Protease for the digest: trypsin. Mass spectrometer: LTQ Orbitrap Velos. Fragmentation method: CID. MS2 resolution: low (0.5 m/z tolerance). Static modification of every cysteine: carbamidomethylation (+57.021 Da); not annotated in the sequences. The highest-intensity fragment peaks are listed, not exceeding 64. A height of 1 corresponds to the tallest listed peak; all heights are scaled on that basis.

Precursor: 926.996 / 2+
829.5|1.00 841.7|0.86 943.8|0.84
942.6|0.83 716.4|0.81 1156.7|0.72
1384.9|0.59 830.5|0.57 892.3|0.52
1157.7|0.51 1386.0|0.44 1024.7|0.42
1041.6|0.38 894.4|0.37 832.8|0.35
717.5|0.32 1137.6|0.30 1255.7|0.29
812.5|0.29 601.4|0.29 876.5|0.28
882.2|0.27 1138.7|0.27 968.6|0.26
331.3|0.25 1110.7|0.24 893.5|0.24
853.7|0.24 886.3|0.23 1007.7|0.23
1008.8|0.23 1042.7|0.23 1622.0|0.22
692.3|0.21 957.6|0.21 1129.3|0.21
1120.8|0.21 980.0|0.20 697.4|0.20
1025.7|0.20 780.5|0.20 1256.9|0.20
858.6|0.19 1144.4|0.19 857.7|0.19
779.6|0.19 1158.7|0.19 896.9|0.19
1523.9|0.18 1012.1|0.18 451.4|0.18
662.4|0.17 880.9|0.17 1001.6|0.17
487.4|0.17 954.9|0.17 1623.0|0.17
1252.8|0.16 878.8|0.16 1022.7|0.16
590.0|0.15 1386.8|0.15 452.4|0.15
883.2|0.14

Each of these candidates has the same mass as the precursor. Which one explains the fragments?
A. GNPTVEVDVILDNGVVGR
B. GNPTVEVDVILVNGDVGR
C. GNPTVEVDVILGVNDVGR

The answer is GNPTVEVDVILDNGVVGR, option A.

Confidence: near certain, 99%
Fragment matches:
y3+: 331.3
b5-H2O+: 451.4
y5+: 487.4
y6+: 601.4
b7+: 697.4
y7+: 716.4
y7+ 13C: 717.5
b8+: 812.5
y8+: 829.5
y8+ 13C: 830.5
y16++: 841.7
y9+: 942.6
b10+: 1024.7
b10+ 13C: 1025.7
y10+: 1041.6
y10+ 13C: 1042.7
b11+: 1137.6
y11+: 1156.7
y11+ 13C: 1157.7
b12+: 1252.8
y12+: 1255.7
y12+ 13C: 1256.9
y13+: 1384.9
y13+ 13C: 1386.0
b16+: 1622.0
b16+ 13C: 1623.0